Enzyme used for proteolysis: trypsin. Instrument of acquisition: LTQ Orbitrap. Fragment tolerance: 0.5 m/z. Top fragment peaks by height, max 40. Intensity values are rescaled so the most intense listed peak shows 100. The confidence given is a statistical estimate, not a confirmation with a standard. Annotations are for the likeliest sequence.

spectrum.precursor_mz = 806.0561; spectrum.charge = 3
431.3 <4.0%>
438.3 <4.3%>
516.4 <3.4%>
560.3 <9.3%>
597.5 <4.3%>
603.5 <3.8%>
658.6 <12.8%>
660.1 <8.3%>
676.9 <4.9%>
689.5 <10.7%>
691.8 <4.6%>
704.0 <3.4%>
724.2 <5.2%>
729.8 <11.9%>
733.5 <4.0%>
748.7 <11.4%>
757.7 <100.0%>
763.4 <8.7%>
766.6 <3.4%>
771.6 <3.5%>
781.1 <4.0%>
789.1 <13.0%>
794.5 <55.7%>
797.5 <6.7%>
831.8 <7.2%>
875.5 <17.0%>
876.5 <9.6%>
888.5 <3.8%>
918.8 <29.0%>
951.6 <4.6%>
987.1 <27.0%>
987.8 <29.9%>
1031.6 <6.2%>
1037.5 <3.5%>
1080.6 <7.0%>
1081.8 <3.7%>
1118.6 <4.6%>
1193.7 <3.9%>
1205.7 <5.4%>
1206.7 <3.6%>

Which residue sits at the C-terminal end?
R, that is, arginine.

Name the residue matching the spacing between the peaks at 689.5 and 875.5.
The two peaks differ by 186.0; this matches tryptophan (W), residue mass 186.1.

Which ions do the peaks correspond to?
431.3 y3
689.5 y5
875.5 y6
438.3 y6++
1031.6 y8
516.4 y8++
1118.6 y9
1205.7 y10
603.5 y10++
660.1 y11++
781.1 y13++
831.8 y14++
918.8 y15++
987.1 y16++
658.6 y16+++
729.8 y18+++
771.6 b14++
951.6 b8-H2O
1080.6 b9-H2O
1193.7 b10-H2O
560.3 y4 or y9++
876.5 y6 isotope
1206.7 y10 isotope

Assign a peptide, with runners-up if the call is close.
1. ETNVHC[Propionamide]TLELSSGVWEEKQR, very likely

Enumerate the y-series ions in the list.
y3, y5, y6, y8, y9, y10, y11, y13, y14, y15, y16 and y18.

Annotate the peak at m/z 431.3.
You are looking at y3 at m/z 431.3, which corresponds to the last 3 residues (KQR), charge 1+.